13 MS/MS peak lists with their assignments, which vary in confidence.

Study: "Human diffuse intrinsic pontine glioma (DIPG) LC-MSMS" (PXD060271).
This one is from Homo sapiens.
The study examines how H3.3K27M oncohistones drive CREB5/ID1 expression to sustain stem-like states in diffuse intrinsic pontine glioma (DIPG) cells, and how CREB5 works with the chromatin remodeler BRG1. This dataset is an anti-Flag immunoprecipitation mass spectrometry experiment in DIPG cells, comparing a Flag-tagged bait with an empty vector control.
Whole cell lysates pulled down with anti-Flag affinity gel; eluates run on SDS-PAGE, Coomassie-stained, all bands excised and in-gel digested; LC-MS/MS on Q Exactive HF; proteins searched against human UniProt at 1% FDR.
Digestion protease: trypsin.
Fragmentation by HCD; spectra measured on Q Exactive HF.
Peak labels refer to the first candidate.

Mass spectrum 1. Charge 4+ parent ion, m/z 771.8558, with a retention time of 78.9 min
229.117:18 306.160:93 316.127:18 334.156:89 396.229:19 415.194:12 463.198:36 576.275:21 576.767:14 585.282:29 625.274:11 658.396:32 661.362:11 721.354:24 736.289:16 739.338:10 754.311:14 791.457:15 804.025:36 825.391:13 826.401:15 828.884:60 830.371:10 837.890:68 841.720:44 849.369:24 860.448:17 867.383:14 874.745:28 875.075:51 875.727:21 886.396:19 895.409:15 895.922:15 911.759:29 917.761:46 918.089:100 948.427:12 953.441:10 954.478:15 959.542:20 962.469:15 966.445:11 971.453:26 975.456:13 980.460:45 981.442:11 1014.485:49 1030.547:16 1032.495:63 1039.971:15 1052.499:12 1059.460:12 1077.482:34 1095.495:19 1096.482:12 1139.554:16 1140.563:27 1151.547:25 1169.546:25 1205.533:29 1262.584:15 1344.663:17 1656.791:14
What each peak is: -
Best hit: no confident match

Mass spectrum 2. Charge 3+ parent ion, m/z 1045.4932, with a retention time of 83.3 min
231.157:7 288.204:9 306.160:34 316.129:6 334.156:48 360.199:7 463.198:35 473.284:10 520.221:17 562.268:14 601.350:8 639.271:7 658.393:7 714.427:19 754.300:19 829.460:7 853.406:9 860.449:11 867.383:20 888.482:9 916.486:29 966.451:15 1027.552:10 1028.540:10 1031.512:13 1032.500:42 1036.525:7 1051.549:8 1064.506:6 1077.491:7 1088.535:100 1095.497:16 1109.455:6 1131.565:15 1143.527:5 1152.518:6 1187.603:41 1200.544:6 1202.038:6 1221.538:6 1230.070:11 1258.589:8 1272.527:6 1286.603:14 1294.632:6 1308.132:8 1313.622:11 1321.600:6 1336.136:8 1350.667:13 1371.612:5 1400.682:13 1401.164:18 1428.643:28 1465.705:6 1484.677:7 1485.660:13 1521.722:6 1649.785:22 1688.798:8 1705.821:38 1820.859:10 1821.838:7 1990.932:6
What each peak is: y5 at 658.39; y7 at 860.45; y9 at 1032.50; y10 at 1131.57; y11 at 1294.63; y13 at 1465.71; y15 at 1649.79; y16 at 1821.84; y25++ at 1401.16; b2 at 334.16; b3 at 463.20; b4 at 562.27; b9 at 1143.53; b10 at 1200.54; b11 at 1313.62; b12 at 1485.66; y22-H2O++ at 1221.54; a2 at 306.16
Best hit: FWEVISDEHGID[+57.0215]PSGNYVGDSDLQLER
Confidence: long shot, 35%

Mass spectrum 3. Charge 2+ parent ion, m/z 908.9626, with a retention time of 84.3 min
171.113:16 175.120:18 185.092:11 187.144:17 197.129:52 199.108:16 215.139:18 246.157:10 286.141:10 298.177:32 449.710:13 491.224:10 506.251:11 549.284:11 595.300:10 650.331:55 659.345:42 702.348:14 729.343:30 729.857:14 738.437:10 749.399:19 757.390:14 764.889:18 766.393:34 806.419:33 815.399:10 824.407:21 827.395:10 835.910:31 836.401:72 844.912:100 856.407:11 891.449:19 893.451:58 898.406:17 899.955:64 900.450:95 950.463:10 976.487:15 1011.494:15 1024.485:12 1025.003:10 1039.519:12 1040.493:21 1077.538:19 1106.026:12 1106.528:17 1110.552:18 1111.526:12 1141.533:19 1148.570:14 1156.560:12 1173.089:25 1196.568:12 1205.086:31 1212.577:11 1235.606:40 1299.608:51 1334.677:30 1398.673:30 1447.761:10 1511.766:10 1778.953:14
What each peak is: -
Best hit: not identified

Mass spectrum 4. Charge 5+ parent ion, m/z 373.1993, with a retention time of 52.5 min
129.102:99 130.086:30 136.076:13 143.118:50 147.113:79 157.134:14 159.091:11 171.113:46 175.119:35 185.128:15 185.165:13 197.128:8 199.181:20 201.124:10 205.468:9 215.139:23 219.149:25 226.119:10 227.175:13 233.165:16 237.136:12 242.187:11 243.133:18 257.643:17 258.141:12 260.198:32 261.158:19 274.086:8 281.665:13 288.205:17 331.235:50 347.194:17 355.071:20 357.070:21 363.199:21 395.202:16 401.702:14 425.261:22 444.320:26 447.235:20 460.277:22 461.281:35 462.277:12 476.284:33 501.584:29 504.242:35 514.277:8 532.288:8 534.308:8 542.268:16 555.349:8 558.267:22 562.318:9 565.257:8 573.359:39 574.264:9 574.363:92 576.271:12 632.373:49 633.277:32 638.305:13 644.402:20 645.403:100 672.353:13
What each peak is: y1 at 175.12; y2 at 288.21; y3 at 425.26; y4 at 562.32; y4++ at 281.67; y6++ at 401.70; y9++ at 574.26; y10++ at 638.31; y13+++ at 501.58; b2 at 261.16; y9-H2O++ at 565.26; a2 at 233.17
Best hit: IFVGGIKEDTEE[-18.0106]HHLR
Confidence: long shot, 10%
Runners-up: LFVGGIKEDTEE[-18.0106]HHLR - long shot, 10%; IFVGGIKEDTE[-18.0106]EHHLR - long shot, 10%

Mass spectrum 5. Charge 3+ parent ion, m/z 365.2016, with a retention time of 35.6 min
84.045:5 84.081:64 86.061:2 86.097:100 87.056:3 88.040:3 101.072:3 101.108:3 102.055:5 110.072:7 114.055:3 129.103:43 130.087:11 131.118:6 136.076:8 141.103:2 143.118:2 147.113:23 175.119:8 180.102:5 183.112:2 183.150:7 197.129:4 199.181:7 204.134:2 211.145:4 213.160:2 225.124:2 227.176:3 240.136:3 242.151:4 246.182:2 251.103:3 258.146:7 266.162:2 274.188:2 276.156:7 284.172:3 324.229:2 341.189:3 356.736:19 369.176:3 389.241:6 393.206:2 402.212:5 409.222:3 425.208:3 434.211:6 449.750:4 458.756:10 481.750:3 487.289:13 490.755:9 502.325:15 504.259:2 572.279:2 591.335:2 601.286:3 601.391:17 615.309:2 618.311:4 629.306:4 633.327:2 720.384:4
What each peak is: y1 at 147.11; y2 at 284.17; y4 at 591.34; y5 at 720.38; y6++ at 434.21; y7++ at 490.76; b2 at 227.18; y1-H2O at 129.10; y1-NH3 at 130.09; y2-H2O at 266.16; y6-CH4SO++ at 402.21; y6-H2O++ at 425.21; y7-CH4SO++ at 458.76; y7-H2O++ at 481.75; a2 at 199.18; imm E-H2O at 84.05; imm K-NH3 at 84.08; imm L/I at 86.10; imm K at 101.11; imm E at 102.06; imm H at 110.07
Best hit: ILM[+15.9949]EH[+57.0215]IHK
Confidence: likely, 70%

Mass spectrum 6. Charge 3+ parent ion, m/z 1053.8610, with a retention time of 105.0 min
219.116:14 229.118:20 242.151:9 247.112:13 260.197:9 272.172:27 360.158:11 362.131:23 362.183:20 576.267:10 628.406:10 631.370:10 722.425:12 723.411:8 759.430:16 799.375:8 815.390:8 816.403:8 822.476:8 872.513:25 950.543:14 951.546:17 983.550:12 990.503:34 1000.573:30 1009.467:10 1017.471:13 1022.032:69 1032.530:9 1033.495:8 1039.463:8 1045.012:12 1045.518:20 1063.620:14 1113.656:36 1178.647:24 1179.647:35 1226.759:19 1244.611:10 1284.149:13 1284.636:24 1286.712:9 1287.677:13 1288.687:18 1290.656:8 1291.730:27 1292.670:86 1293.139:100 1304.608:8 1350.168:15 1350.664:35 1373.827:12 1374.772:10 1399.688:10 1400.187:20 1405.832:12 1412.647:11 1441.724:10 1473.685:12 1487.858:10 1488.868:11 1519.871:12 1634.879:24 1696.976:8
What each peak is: y2 at 260.20; y5 at 631.37; y6 at 759.43; y7 at 872.51; y8 at 1000.57; y9 at 1113.66; y10 at 1226.76; y11 at 1373.83; y12 at 1487.86; y21++ at 1292.67; y22++ at 1350.17; y23++ at 1399.69; b3 at 362.18; b5 at 576.27; b9 at 1017.47; b11 at 1244.61; y8-NH3 at 983.55; y21-NH3++ at 1284.15; prec-CH4SO+++ at 1032.53; y22++ isotope at 1350.66; y23++ isotope at 1400.19; y12 isotope at 1488.87
Best hit: TLM[+15.9949]VDPSQEVQENYNFLLQLQEELLK, carrying a sodium ion in place of a proton (+21.982 Da) at an undetermined site
Confidence: very likely, 90%

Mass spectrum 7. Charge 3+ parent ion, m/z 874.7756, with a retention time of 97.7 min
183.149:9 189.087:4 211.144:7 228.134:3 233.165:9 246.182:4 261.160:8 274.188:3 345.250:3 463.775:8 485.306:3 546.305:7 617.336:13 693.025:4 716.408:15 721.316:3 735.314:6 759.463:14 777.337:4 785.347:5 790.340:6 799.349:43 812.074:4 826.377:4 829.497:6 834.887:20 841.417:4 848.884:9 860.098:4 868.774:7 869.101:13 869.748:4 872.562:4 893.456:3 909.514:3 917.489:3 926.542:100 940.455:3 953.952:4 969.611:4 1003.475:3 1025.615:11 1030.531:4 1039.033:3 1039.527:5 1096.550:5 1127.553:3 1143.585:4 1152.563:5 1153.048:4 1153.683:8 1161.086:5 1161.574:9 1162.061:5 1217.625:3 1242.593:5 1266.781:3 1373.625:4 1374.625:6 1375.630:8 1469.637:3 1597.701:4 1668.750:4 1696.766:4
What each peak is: y5 at 546.31; y6 at 617.34; y7 at 716.41; y8 at 829.50; y9 at 926.54; y9++ at 463.78; y10 at 1025.62; y11 at 1153.68; y19++ at 1039.03; y20++ at 1096.55; y21++ at 1161.09; y22++ at 1217.63; y22+++ at 812.07; b2 at 189.09; b13 at 1469.64; b14 at 1597.70; b15 at 1696.77; y9-NH3 at 909.51; y19-NH3++ at 1030.53; y21-NH3++ at 1152.56; prec-H2O+++ at 868.77; prec-NH3+++ at 869.10; int(PL-CO) at 183.15; int(PL) at 211.14; int(QV) at 228.13; y19++ isotope at 1039.53
Best hit: TSIEDQDELSSLLQVPLVAGTVNR + a potassium ion in place of a proton (+37.956 Da) (site open)
Confidence: toss-up, 40%

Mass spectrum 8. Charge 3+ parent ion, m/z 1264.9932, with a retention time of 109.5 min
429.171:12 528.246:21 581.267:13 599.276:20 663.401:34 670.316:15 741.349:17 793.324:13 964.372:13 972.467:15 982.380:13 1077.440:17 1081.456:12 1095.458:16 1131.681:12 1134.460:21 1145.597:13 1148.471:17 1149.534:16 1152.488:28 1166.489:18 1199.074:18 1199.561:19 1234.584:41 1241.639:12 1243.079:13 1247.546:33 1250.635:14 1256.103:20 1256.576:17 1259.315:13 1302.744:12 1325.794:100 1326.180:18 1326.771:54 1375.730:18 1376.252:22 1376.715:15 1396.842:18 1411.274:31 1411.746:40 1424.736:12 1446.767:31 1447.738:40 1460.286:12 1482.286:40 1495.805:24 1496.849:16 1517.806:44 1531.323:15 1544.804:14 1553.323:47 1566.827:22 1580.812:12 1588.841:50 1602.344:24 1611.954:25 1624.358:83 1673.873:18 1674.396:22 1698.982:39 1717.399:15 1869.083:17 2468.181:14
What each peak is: y10 at 1131.68; y12 at 1325.79; y12++ at 663.40; y13 at 1396.84; y25++ at 1326.18; y26++ at 1375.73; y27++ at 1411.27; y28++ at 1446.77; y29++ at 1482.29; y30++ at 1517.81; y31++ at 1553.32; y32++ at 1588.84; y33++ at 1624.36; y34++ at 1673.87; y35++ at 1717.40; b13 at 972.47; b18 at 1411.75; b28 at 2468.18; y31-NH3++ at 1544.80; b6-H2O at 429.17; b7-H2O at 528.25; b8-H2O at 599.28; b9-H2O at 670.32; b10-H2O at 741.35; prec-NH3+++ at 1259.32
Best hit: GSSGASVAAAAAAAVAVVESMVTATEVAPPPPPVEVPIRK with a potassium ion in place of a proton (+37.956 Da); the site is not settled
Confidence: toss-up, 40%

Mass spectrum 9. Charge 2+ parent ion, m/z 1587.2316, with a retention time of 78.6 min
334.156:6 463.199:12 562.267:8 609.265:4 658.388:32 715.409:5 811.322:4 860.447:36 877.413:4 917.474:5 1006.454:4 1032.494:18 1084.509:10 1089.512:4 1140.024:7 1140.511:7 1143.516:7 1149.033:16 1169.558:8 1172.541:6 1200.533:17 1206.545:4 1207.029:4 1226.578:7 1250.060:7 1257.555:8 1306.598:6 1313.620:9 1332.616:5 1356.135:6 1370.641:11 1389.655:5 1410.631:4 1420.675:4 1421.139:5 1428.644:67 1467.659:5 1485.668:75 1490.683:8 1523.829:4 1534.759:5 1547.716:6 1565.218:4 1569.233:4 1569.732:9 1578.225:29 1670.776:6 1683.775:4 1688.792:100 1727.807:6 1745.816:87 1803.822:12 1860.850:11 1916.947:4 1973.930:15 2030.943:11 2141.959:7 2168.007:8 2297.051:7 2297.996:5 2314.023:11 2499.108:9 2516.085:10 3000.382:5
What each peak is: y5 at 658.39; y7 at 860.45; y9 at 1032.49; y10 at 1226.58; y11 at 1389.66; y12 at 1490.68; y13 at 1547.72; y15 at 1745.82; y16 at 1860.85; y17 at 1973.93; y18 at 2030.94; y19 at 2168.01; y19++ at 1084.51; y20 at 2297.05; y20++ at 1149.03; y21++ at 1206.55; y22 at 2499.11; y22++ at 1250.06; y23++ at 1306.60; y24++ at 1356.14; b2 at 334.16; b3 at 463.20; b4 at 562.27; b7 at 877.41; b8 at 1006.45; b9 at 1143.52; b10 at 1200.53; b11 at 1313.62; b12 at 1428.64; b15 at 1683.78; b18 at 2141.96; b20 at 2314.02; b22 at 2516.09; y15-H2O at 1727.81; y20-H2O++ at 1140.02; y20-NH3++ at 1140.51; b12-H2O at 1410.63; a10 at 1172.54; prec-H2O++ at 1578.23
Best hit: FWEVISDEHGIDPTGTYH[+57.0215]GDSDLQLER
Confidence: toss-up, 55%
Runners-up: FWEVISDEH[+57.0215]GIDPTGTYHGDSDLQLER - long shot, 5%; FWEVISDEHGIDPTGTYHGD[+57.0215]SDLQLER - long shot, 5%

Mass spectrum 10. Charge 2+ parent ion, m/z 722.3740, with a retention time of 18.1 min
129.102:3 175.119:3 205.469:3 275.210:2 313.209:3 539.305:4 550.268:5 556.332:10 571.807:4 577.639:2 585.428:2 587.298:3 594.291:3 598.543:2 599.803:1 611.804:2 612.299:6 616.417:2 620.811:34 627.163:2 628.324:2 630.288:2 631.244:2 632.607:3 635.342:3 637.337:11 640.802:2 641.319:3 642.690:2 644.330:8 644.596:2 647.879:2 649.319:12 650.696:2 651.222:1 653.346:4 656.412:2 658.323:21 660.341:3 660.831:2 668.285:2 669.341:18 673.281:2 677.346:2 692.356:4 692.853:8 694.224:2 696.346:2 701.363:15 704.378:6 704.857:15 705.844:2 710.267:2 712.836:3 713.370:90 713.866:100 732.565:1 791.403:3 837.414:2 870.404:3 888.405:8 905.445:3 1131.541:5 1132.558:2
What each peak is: y7 at 791.40; y8 at 905.45; y10 at 1131.54; y11++ at 644.33; b2 at 313.21; b4 at 539.31; b5 at 653.35; b10++ at 620.81; b11++ at 649.32; y1-H2O at 129.10; b5-H2O at 635.34; b10-H2O++ at 611.80; b10-NH3++ at 612.30; b11-NH3++ at 640.80; prec-H2O++ at 713.37; prec-NH3++ at 713.87
Best hit: RRPENPKPQDGK + a sodium ion in place of a proton (+21.982 Da) (site open)
Confidence: very likely, 90%

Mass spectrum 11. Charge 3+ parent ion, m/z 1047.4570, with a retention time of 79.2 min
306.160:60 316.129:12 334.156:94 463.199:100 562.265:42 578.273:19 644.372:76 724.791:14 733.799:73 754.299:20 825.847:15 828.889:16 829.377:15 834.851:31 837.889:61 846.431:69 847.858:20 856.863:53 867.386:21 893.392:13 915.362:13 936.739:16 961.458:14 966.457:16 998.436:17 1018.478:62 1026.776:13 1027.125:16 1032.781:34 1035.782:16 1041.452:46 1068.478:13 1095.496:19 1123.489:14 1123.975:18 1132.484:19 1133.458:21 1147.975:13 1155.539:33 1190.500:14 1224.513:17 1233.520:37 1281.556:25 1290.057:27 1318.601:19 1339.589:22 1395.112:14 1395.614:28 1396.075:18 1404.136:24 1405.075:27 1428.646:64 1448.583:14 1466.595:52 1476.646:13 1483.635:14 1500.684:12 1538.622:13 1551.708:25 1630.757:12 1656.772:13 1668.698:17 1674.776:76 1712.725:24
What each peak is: y5 at 644.37; y7 at 846.43; y8 at 961.46; y9 at 1018.48; y10 at 1155.54; y10++ at 578.27; y11 at 1318.60; y15 at 1674.78; y15++ at 837.89; y20++ at 1132.48; y22++ at 1233.52; y23++ at 1290.06; y24++ at 1339.59; y24+++ at 893.39; y26+++ at 998.44; b2 at 334.16; b3 at 463.20; b4 at 562.27; b12 at 1466.60; b12++ at 733.80; b20++ at 1147.98; b26++ at 1483.64; y15-H2O at 1656.77; y15-H2O++ at 828.89; y15-NH3++ at 829.38; y20-H2O++ at 1123.49; y20-NH3++ at 1123.98; y22-H2O++ at 1224.51; y25-H2O++ at 1395.11; b12-H2O at 1448.58; b12-H2O++ at 724.79; a2 at 306.16; prec-H2O+++ at 1041.45; int(WE) at 316.13; y25-H2O++ isotope at 1395.61
Best hit: FWEVISDEHGIDPTGTYHGDSDLQLDR with a potassium ion in place of a proton (+37.956 Da) (unlocalised)
Confidence: very likely, 90%

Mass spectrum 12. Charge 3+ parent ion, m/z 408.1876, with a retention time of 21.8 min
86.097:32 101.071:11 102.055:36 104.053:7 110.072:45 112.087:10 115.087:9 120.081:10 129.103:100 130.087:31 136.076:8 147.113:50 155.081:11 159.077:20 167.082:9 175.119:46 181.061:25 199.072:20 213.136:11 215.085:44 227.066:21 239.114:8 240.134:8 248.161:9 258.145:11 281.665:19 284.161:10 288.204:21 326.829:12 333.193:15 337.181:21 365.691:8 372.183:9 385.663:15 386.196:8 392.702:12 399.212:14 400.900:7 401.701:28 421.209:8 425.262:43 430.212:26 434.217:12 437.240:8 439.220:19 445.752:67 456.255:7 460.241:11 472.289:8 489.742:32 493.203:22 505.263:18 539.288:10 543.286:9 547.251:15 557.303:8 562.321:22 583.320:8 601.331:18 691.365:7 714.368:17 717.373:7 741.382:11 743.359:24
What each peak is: y1 at 175.12; y2 at 288.20; y3 at 425.26; y3++ at 213.14; y4 at 562.32; y4++ at 281.67; y5 at 691.37; y6++ at 439.22; y7++ at 489.74; y7+++ at 326.83; y8++ at 547.25; y5-H2O++ at 337.18; y6-H2O++ at 430.21; b2-H2O at 227.07; a1 at 102.06; imm L/I at 86.10; imm H at 110.07; imm R-NH3 at 112.09
Best hit: EDTE[+57.0215]EHHLR
Confidence: likely, 70%

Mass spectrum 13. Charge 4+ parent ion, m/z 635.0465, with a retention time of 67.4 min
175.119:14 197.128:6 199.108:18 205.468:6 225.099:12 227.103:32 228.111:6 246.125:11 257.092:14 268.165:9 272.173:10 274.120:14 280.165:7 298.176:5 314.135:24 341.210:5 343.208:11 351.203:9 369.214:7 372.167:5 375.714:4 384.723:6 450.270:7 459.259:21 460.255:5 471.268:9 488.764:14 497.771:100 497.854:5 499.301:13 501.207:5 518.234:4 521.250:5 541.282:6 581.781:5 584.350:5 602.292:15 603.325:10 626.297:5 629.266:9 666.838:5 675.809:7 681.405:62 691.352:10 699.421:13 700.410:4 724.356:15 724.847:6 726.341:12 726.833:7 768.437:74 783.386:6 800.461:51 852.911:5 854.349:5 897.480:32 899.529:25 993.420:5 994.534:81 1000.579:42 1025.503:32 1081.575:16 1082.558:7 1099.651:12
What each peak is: y4 at 459.26; y11++ at 675.81; y12++ at 726.34; b2 at 225.10; b3 at 372.17; b4 at 501.21; b5 at 629.27; y15-H2O++ at 852.91; b7-H2O at 854.35
Best hit: SHFEQWGTLTDC[+57.0215]VVM[+15.9949]RDPNTK
Confidence: toss-up, 40%